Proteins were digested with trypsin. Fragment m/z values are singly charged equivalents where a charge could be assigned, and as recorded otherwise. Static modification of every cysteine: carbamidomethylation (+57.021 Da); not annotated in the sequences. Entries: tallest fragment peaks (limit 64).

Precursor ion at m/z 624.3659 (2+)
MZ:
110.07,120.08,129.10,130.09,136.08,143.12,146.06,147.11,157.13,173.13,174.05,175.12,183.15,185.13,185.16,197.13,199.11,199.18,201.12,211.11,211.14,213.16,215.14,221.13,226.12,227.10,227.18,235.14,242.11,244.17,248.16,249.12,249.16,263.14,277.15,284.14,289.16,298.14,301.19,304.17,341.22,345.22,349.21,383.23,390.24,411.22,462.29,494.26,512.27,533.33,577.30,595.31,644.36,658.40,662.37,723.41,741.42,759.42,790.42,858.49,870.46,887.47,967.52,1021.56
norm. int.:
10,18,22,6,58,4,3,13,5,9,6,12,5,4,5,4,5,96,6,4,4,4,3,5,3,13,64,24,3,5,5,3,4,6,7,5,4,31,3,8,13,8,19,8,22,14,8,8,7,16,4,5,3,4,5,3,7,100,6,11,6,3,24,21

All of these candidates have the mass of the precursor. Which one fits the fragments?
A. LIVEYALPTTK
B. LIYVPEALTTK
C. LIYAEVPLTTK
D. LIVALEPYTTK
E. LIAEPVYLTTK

Answer: B (LIYVPEALTTK). Matched b and y ions by option: 5 for A, 11 for B, 8 for C, 6 for D and 6 for E.

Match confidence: 99%
Peaks accounted for:
ion	m/z
y1	147.11
y2	248.16
y3	349.21
y4	462.29
y5	533.33
y6	662.37
y7	759.42
y8	858.49
y9	1021.56
b2	227.18
b3	390.24
y1-H2O	129.10
y1-NH3	130.09
y6-H2O	644.36
y7-H2O	741.42
a2	199.18
AL-CO internal	157.13
AL internal	185.13
VP internal	197.13
PE-CO internal	199.11
LT internal	215.14
PE internal	227.10
YV-CO internal	235.14
IY-CO internal	249.16
YV internal	263.14
IY internal	277.15
PEA internal	298.14
PEAL internal	411.22
PEALT internal	512.27
immonium Y	136.08